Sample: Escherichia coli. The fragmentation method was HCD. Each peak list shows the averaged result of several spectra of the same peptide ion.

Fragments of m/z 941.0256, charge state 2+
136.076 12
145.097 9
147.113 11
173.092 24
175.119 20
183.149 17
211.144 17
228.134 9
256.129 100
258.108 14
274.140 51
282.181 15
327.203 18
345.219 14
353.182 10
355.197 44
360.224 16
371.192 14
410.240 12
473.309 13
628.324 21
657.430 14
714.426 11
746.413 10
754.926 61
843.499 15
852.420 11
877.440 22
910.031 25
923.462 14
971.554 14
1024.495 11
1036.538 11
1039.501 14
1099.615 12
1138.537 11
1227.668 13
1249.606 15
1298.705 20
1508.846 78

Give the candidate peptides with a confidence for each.
TATVPLAQQQADALLNVK
Match confidence: confident, 99%

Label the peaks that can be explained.
145.097 a2
147.113 y1
173.092 b2
183.149 int. PL-CO
211.144 int. PL
228.134 int. LN
256.129 b3-H2O
258.108 int. ADA
274.140 b3
282.181 int. PLA
327.203 int. LNV
355.197 b4-H2O
360.224 y3
371.192 int. ADAL
410.240 int. PLAQ
473.309 y4
657.430 y6
746.413 y14-NH3 2+
754.926 y14 2+
843.499 y8
971.554 y9
1099.615 y10
1227.668 y11
1298.705 y12
1508.846 y14

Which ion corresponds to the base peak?
That peak, m/z 256.129, is b3-H2O: the first 3 residues (TAT), charge 1+ after loss of water.

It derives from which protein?
Oligopeptide transport ATP-binding protein OppD (oppD, P76027), residues 6 to 23.

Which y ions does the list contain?
y1, y3, y4, y6, y8, y9, y10, y11, y12 and y14.